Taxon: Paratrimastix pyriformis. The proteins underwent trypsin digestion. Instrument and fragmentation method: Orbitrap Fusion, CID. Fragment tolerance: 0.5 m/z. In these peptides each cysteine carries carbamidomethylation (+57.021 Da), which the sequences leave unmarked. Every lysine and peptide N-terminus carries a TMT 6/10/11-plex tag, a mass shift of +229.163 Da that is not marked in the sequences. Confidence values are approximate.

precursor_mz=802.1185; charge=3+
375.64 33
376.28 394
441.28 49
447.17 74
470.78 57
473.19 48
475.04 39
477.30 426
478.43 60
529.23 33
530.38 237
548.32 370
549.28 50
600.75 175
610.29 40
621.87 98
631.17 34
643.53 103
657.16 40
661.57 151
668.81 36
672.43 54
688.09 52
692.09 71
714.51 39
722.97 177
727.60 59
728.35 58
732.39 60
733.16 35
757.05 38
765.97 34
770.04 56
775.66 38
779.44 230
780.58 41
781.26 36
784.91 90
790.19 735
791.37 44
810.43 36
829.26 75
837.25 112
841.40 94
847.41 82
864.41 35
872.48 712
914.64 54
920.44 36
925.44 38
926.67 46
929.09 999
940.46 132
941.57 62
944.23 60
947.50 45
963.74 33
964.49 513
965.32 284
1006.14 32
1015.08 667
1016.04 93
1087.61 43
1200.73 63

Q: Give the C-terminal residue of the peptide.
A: K = lysine.

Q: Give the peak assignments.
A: 376.28 y1 +K; 477.30 y2 +T; 548.32 y3 +A; 661.57 y4 +I; 732.39 y5 +A; 847.41 y6 +D; 473.19 b2 +EN; 841.40 b6; 940.46 b7 +V; 1087.61 b8 +F; 1200.73 b9 +I; 600.75 b9²⁺; 722.97 b11²⁺ +DE; 779.44 b12²⁺ +I; 837.25 b13²⁺ +D; 872.48 b14²⁺ +A; 929.09 b15²⁺ +I; 964.49 b16²⁺ +A; 1015.08 b17²⁺ +T; 530.38 y3-H2O; 478.43 y2 iso1; 549.28 y3 iso1; 941.57 b7 iso1

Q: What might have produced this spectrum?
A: ENSPAIVFIDEIDAIATK
Match confidence: secure, 99%

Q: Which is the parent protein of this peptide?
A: 26S proteasome regulatory subunit 6B (PAPYR_3139, A0ABQ8UPX1), residues 2155 to 2172.